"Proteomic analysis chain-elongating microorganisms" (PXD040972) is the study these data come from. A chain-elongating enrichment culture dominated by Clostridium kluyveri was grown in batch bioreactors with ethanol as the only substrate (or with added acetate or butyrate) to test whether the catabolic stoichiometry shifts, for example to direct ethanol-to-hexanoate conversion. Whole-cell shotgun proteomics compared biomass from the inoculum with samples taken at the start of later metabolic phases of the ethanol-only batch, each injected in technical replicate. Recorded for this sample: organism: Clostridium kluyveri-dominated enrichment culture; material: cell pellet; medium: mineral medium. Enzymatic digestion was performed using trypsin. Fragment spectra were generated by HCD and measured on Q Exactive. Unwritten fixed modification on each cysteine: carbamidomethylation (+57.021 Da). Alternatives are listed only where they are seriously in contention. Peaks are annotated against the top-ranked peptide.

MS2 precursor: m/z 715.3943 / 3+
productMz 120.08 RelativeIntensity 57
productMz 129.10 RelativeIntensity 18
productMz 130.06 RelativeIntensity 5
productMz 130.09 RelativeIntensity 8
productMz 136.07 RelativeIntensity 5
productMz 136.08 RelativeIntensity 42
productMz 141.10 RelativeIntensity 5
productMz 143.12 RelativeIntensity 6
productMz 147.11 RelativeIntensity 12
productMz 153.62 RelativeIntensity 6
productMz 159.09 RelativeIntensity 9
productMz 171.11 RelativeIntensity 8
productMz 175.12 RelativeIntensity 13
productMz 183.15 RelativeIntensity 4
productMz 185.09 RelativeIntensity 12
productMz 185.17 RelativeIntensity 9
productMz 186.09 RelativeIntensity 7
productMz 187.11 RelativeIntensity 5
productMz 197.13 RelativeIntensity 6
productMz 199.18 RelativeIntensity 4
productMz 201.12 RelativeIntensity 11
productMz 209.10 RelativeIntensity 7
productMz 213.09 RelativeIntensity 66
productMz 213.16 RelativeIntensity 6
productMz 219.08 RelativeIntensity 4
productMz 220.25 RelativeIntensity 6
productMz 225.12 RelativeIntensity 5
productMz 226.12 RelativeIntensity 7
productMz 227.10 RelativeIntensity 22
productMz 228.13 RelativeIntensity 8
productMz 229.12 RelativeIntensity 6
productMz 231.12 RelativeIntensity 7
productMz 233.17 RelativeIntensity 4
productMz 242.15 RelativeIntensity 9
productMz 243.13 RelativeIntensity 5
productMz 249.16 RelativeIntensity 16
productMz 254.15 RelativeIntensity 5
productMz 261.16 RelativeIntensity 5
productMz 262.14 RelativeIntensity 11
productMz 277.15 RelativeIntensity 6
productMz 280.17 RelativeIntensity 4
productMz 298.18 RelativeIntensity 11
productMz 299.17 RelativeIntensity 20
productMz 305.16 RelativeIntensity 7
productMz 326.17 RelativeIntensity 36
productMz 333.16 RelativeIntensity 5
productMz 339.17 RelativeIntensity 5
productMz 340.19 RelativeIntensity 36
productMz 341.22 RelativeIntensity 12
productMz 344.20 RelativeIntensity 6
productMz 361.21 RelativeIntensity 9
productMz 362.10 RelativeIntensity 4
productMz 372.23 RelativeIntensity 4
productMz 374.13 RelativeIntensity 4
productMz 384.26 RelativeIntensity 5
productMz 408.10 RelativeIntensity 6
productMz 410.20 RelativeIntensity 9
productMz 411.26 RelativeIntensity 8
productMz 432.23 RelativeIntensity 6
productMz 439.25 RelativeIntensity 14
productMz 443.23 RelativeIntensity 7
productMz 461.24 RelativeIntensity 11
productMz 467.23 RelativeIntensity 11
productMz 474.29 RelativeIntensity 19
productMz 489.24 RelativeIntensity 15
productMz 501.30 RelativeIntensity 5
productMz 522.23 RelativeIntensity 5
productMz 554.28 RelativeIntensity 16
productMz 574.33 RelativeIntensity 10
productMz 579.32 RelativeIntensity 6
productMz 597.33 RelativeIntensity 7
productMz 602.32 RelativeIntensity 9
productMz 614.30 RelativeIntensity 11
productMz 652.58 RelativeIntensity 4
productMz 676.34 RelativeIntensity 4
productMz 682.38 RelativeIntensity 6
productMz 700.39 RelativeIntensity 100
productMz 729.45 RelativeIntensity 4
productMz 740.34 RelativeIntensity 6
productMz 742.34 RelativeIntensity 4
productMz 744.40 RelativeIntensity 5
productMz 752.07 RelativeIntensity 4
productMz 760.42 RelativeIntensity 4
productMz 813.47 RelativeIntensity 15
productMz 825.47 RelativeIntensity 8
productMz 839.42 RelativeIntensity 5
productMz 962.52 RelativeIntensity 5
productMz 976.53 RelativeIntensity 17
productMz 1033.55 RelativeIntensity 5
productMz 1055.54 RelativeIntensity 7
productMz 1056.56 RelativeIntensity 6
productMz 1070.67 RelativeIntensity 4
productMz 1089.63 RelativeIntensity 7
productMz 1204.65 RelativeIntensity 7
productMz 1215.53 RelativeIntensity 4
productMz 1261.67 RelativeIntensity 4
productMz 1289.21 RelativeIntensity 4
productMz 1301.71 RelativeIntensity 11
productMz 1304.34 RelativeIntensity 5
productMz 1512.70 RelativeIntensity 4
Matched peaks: {"y1": 147.11, "y2": 262.14, "y3": 361.21, "y4": 474.29, "y6": 700.39, "y7": 813.47, "y8": 976.53, "y9": 1089.63, "y10": 1204.65, "y11": 1301.71, "b2": 242.15, "b3": 299.17, "b7": 597.33, "b8": 744.40, "b11": 1055.54, "y1-H2O": 129.10, "y1-NH3": 130.09, "y6-H2O": 682.38, "b2-NH3": 225.12, "b7-H2O": 579.32, "b9-H2O": 825.47, "GAG internal": 186.09, "GIG internal": 228.13, "PDI internal": 326.17, "GAGF internal": 333.16, "IPE internal": 340.19, "FVP internal": 344.20, "PELV internal": 439.25, "PDIY internal": 489.24, "PELVD internal": 554.28, "PDIYI internal": 602.32, "Imm-F": 120.08, "Imm-Y": 136.08}
Proposed sequence: IQGIGAGFVPDIYIPELVDK
Probability correct: 0.99
Next best: -
Error: +2.1 ppm; Matched intensity: 53%; Bond coverage: 14 of 19; Precursor neutral mass: 2143.161 Da; Stretches of unproven order: I1-Q2, I4-G7, P15-E16